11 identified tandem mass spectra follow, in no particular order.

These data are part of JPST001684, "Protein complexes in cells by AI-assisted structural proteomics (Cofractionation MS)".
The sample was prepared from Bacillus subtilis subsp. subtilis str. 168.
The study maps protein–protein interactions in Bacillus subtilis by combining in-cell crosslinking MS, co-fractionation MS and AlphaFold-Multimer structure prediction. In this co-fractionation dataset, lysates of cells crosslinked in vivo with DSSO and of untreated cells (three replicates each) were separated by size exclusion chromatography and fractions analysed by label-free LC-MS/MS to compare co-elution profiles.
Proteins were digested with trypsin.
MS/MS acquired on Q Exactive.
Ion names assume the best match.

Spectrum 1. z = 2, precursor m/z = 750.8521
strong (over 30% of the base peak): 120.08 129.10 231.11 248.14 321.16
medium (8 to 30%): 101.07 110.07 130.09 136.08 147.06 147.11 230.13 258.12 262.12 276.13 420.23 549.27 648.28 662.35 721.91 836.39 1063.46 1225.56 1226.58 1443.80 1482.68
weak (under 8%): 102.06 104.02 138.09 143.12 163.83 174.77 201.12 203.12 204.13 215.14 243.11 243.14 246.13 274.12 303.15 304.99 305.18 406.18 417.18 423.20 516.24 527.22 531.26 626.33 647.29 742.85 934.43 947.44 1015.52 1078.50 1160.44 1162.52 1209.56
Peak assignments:
a1 101.07
Imm-E 102.06
Imm-F 120.08
y1-H2O 129.10
y1-NH3 130.09
y1 147.11
internal-LE-CO 215.14
internal-NQ 243.11
internal-LE 243.14
internal-VC[+71.0371]-CO 246.13
a2 248.14
b2-H2O 258.12
internal-FN 262.12
internal-VC[+71.0371] 274.12
b2 276.13
y2-H2O 303.15
y2 321.16
b3-NH3 406.18
y3 420.23
b3 423.20
y4-H2O 531.26
y4 549.27
b5-H2O 647.29
b5-NH3 648.28
y5 662.35
y6 836.39
b7-H2O 934.43
y7-NH3 947.44
b8-H2O 1063.46
y8 1078.50
b9-H2O 1162.52
y9 1225.56
Proposed sequence: QFFNQC[+71.0371]LEVC[+71.0371]K
Conf.: 0.90
Close rivals: none

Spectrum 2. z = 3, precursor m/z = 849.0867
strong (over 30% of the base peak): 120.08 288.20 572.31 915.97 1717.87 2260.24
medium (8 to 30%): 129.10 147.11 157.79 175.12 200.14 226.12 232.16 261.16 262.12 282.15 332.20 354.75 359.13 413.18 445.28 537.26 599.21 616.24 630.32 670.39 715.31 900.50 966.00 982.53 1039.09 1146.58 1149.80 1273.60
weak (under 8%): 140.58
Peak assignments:
Imm-F 120.08
y1-H2O 129.10
y1 147.11
internal-PQ 226.12
internal-LF 261.16
internal-FN 262.12
internal-LFA 332.20
internal-LFAL 445.28
y9(2+) 537.26
y5 572.31
b5-NH3 599.21
b5 616.24
b6 715.31
y16(2+) 915.97
y11 1273.60
y15 1717.87
Proposed sequence: (-17.03)-QEFNNVLFALLAEKDEEPQAEK
Conf.: 0.90
Close rivals: none
Error: -0.1 ppm

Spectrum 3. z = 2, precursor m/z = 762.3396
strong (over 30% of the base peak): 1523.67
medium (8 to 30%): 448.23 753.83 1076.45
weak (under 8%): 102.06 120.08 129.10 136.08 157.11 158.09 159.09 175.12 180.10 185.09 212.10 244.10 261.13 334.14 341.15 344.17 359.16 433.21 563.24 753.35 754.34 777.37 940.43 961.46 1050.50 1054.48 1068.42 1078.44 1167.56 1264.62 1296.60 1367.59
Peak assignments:
Imm-E 102.06
y1-H2O 157.11
y1-NH3 158.09
Imm-W 159.09
y1 175.12
y2-NH3 344.17
y3 448.23
parent-H2O(2+) 753.35
parent-NH3(2+) 753.83
y8 1068.42
b9 1076.45
y11 1367.59
parent 1523.67
Proposed sequence: RGLEEMC[+71.0371]ADSWR
Conf.: 0.90
Close rivals: none

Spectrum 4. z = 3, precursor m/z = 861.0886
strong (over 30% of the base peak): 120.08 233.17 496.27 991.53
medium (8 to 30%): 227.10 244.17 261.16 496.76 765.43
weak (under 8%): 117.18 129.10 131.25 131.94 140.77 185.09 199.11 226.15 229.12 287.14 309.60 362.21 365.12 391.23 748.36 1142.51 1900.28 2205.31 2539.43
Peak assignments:
Imm-F 120.08
y1-H2O 129.10
internal-TP 199.11
internal-PE 227.10
internal-ID 229.12
a2 233.17
y2 244.17
b2 261.16
internal-TGQ 287.14
b3 362.21
y3 391.23
y8(2+) 496.27
internal-PELFNF 748.36
y6 765.43
y8 991.53
b10-H2O 1142.51
Proposed sequence: FLTGQYDTSFIDTTPELFNFPK
Conf.: 0.90
Close rivals: none
Error: +0.6 ppm

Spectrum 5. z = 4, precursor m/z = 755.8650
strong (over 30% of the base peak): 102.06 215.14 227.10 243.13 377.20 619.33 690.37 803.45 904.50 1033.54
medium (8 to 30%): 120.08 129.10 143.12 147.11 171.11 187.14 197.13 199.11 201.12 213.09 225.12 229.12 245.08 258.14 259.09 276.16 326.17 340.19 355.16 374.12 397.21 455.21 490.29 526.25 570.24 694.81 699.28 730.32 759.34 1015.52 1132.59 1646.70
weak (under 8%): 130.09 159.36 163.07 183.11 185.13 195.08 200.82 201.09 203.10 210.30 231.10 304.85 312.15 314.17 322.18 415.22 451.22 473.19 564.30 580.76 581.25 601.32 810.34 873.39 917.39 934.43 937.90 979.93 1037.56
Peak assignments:
a1 102.06
Imm-F 120.08
y1-H2O 129.10
y1-NH3 130.09
y1 147.11
internal-LA 185.13
internal-PE-CO 199.11
internal-AE 201.09
internal-LD-CO 201.12
internal-ET-CO 203.10
internal-ET-H2O 213.09
a2 215.14
b2-H2O 225.12
internal-PE 227.10
internal-LD 229.12
internal-ET 231.10
b2 243.13
internal-DE 245.08
y2-H2O 258.14
internal-EE 259.09
y2 276.16
internal-LAE 314.17
b3-H2O 322.18
b3 340.19
internal-DEE 374.12
y3 377.20
b4-H2O 451.22
internal-PELD 455.21
internal-ELDD 473.19
y4 490.29
b5-H2O 564.30
internal-PELDD 570.24
y5-H2O 601.32
y5 619.33
y6 690.37
internal-PELDDE 699.28
y7 803.45
y8 904.50
y9 1033.54
Proposed sequence: ELPELDDEFAKDIDEEVETLAELTEK
Conf.: 0.90
Close rivals: none
Error: +0.8 ppm

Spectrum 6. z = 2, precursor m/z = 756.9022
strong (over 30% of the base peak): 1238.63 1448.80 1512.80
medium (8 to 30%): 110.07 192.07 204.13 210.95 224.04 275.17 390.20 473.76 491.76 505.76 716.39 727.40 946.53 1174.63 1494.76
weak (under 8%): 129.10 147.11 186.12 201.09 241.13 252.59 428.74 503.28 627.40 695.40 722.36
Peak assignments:
Imm-H 110.07
y1-H2O 129.10
y1 147.11
y2-H2O 186.12
y2 204.13
b2-NH3 241.13
y3 275.17
y4 390.20
y5 503.28
b9(2+) 505.76
b9-CH4SO 946.53
b11-CH4SO 1174.63
b11 1238.63
parent 1512.80
Proposed sequence: TRNIGIM(+15.99)AHIDAGK
Conf.: 0.90
Close rivals: none
Error: +1.3 ppm

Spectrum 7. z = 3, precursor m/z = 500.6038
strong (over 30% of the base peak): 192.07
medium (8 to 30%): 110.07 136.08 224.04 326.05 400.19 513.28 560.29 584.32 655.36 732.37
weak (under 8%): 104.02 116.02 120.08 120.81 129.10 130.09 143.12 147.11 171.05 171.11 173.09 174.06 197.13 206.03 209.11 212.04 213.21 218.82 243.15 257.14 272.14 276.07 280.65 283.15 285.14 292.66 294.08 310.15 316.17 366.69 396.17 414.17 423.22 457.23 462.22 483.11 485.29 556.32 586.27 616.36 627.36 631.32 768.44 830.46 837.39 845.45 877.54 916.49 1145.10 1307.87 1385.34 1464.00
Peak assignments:
Imm-H 110.07
Imm-F 120.08
y1-H2O 129.10
y1-NH3 130.09
y1 147.11
b4(2+) 257.14
b2 272.14
y4(2+) 280.65
b5(2+) 292.66
internal-TAH 310.15
y5(2+) 316.17
y6(2+) 366.69
b3 400.19
y3 423.22
a4 485.29
b4 513.28
y4 560.29
b5 584.32
a6 627.36
y5 631.32
b6 655.36
y6 732.37
b7 768.44
y7 845.45
y8 916.49
Proposed sequence: DRQIAALTAHFEK
Conf.: 0.99
Close rivals: none
Error: +0.2 ppm

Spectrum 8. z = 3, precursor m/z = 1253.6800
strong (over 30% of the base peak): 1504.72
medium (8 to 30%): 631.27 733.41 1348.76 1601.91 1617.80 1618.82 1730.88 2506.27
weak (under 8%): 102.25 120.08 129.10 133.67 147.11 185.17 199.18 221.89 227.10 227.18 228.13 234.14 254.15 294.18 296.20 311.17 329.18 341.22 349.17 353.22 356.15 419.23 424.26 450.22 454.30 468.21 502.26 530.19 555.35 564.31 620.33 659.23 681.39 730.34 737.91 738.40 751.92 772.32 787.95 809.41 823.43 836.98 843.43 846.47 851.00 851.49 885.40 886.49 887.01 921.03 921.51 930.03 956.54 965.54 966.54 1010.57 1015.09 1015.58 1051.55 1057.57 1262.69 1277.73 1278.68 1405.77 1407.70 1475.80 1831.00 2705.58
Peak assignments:
y1-H2O 129.10
y1 147.11
a2 199.18
internal-PE 227.10
b2 227.18
internal-AGV 228.13
y2 234.14
internal-GPV 254.15
internal-PVV 296.20
internal-VASA 329.18
internal-IAGV 341.22
y3 349.17
internal-GPVV 353.22
internal-PEE 356.15
y4 450.22
b5 454.30
internal-PEEC[+71.0371] 530.19
y6 620.33
internal-PEEC[+71.0371]E 659.23
y7 733.41
b16(2+) 751.92
internal-PEEC[+71.0371]EI 772.32
y14(2+) 809.41
b18(2+) 851.00
b19(2+) 886.49
b20-H2O(2+) 921.03
b20-NH3(2+) 921.51
b20(2+) 930.03
b21-H2O(2+) 956.54
b21(2+) 965.54
b10 1010.57
b22(2+) 1015.09
b13 1277.73
b14 1348.76
b15 1405.77
y13 1504.72
b17 1601.91
y14 1617.80
y14+i 1618.82
y15 1730.88
Proposed sequence: LIAGVDEVGRGPLAGPVVASAVILPEEC[+71.0371]EILGLTDSK
Conf.: 0.90
Close rivals: none

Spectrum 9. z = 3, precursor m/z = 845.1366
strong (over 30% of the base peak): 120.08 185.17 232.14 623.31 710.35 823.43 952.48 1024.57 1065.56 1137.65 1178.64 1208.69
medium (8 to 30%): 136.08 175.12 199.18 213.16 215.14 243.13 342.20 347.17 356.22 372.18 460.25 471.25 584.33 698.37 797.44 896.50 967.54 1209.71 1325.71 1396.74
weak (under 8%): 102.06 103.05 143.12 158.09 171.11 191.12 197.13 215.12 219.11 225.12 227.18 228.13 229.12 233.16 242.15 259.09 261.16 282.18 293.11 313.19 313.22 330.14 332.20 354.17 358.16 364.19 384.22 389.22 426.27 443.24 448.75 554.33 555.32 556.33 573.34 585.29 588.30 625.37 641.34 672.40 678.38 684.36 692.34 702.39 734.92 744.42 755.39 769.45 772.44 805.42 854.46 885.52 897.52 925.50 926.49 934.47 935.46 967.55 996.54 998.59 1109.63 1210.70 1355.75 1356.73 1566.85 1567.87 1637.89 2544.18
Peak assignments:
Imm-E 102.06
Imm-F 120.08
Imm-Y 136.08
internal-LG-CO 143.12
y1-NH3 158.09
internal-LG 171.11
y1 175.12
a2 185.17
internal-AF-CO 191.12
internal-LI-CO 199.18
b2 213.16
y2-NH3 215.12
internal-EL-CO 215.14
internal-AF 219.11
internal-EL-H2O 225.12
internal-LI 227.18
internal-LGG 228.13
internal-VE 229.12
y2 232.14
internal-FL-CO 233.16
internal-AGI 242.15
internal-EL 243.13
internal-EE 259.09
internal-FL 261.16
internal-GGVV 313.19
y3-NH3 330.14
internal-IAF 332.20
b3 342.20
y3 347.17
internal-EEL-H2O 354.17
internal-LIE 356.22
internal-VEE 358.16
internal-LSY 364.19
internal-EEL 372.18
internal-GIAF 389.22
y4 460.25
b4 471.25
a5 556.33
b5 584.33
y5 623.31
y6-H2O 692.34
b7 698.37
y6 710.35
a8 769.45
b8 797.44
y7-H2O 805.42
y7 823.43
b9 896.50
y8-H2O 934.47
y8 952.48
b10 967.54
b11 1024.57
y9 1065.56
b12 1137.65
y10 1178.64
b13 1208.69
y11 1325.71
b14 1355.75
y12 1396.74
y14 1566.85
y15 1637.89
Proposed sequence: LVEELGGVVAGIAFLIELSYLDGR
Conf.: 0.99
Close rivals: none
Error: +1.6 ppm

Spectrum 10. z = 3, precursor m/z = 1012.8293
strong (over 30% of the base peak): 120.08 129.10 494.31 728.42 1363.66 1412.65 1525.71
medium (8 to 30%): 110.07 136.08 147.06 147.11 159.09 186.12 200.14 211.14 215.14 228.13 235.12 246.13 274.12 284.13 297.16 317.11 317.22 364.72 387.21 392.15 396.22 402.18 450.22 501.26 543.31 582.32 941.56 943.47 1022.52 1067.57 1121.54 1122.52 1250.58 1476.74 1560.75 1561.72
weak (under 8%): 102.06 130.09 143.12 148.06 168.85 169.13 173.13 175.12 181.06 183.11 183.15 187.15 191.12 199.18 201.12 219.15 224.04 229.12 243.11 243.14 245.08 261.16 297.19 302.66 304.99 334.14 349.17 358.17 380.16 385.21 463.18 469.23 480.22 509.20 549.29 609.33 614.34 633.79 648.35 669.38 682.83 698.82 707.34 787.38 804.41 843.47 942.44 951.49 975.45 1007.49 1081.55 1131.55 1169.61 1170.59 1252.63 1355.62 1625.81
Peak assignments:
Imm-E 102.06
Imm-H 110.07
Imm-F 120.08
y1-H2O 129.10
y1-NH3 130.09
Imm-Y 136.08
y1 147.11
internal-SI-CO 173.13
internal-SI-H2O 183.11
internal-SI 201.12
b2-NH3 211.14
internal-IE-CO 215.14
internal-PH 235.12
internal-IE 243.14
internal-ED 245.08
internal-IF 261.16
y6(2+) 364.72
internal-FED 392.15
internal-AFED 463.18
internal-PHPH 469.23
y4 494.31
b5 543.31
internal-PHPHI 582.32
y5-NH3 614.34
b12-NH3(2+) 698.82
b12(2+) 707.34
y6 728.42
b7-NH3 787.38
b7 804.41
b8 951.49
b17-NH3(2+) 1007.49
b9 1022.52
y9 1121.54
b10 1169.61
y10 1250.58
y11 1363.66
y12 1476.74
b13 1560.75
Proposed sequence: KVDSIFNFAFEDFIIEDYDPHPHIK
Conf.: 0.99
Close rivals: none
Error: -1.5 ppm

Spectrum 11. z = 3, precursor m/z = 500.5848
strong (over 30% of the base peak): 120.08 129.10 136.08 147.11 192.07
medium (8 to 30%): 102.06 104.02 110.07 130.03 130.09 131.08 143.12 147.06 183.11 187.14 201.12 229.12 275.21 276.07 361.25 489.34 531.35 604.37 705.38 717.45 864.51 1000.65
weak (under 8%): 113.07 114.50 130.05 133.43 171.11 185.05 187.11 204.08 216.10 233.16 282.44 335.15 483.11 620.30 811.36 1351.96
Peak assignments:
Imm-F 120.08
y1-H2O 129.10
y1-NH3 130.09
a2 131.08
y1 147.11
y2 275.21
y4 489.34
y5 604.37
y6 717.45
y7 864.51
Proposed sequence: TGC[+71.0371]DSTFLDTIKK
Conf.: 0.90
Close rivals: none